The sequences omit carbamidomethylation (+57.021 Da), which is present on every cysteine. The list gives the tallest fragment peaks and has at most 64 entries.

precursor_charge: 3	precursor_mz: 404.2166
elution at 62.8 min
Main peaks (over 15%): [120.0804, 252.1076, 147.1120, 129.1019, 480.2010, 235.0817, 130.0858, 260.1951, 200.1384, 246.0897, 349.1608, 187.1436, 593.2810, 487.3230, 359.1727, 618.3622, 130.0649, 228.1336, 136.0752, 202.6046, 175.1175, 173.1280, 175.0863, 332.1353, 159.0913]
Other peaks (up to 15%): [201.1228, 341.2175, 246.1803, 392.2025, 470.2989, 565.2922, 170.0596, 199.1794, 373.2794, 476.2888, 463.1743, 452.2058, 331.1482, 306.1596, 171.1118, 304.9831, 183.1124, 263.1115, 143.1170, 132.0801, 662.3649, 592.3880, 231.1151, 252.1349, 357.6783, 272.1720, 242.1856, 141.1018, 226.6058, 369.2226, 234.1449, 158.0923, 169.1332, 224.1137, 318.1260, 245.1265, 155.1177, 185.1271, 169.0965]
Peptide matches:
#1 NHPMLMNLLK | very strong, 99%
PTMs: none
Calculated monoisotopic mass: 1209.6362 Da
Error: -6.8 ppm
Explained intensity: 65%
Protein: Mediator of RNA polymerase II transcription subunit 1 (Med1, Q925J9)
Protein's organism: Mus musculus
Order taken from the database: N1-H2
Matched peaks: 129.1019: y1-H2O, 130.0858: y1-NH3, 147.1120: y1, 175.0863: b3++, 187.1436: y3++, 200.1384: internal-NL-CO, 224.1137: a2, 228.1336: internal-NL, 235.0817: b2-NH3, 242.1856: y2-H2O, 246.0897: internal-MN, 252.1076: b2, 260.1951: y2, 331.1482: b3-H2O, 332.1353: b3-NH3, 341.2175: internal-NLL, 349.1608: b3, 359.1727: internal-LMN, 373.2794: y3, 452.2058: a4, 463.1743: b4-NH3, 470.2989: y4-NH3, 480.2010: b4, 487.3230: y4, 565.2922: a5, 593.2810: b5, 618.3622: y5

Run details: The sample was taken from Mus musculus. Proteomic profiling of mouse male germ cells isolated at nine sub-stages of spermatogenesis, from spermatogonia through meiosis to round spermatids. Each sample's peptides were split into five high-pH fractions and each fraction was analysed three times. Sample details: material: male germ cells; fraction: fraction 5. Proteins were cut into peptides with trypsin. Spectra were acquired by HCD fragmentation; the instrument was Q Exactive HF.